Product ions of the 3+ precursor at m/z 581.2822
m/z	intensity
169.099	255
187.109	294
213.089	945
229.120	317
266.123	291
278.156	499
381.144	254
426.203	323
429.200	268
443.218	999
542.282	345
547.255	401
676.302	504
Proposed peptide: VDIDVPDVNVEGPDMK (probable)
Modified residues: none
Intensity explained: 81%
Backbone bonds with an ion: 5 of 15
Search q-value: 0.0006
Protein match: AHNAK nucleoprotein (Ahnak, E9Q616)
Position in protein: 4594-4609
Species: Mus musculus
Assigned peaks:
278.156 → y2
547.255 → y5
676.302 → y6
443.218 → b4
542.282 → b5
187.109 → a2
213.089 → internal PD
229.120 → internal DI
426.203 → internal PDVN

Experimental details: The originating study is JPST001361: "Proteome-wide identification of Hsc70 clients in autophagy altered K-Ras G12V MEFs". Sample species: Mus musculus. Experimental condition: strain: mouse embryonic fibroblasts, K-Ras G12V; material: cells; extract: Hsc70 co-immunoprecipitation. Digestion enzyme: trypsin. Note that the instrument was Q Exactive.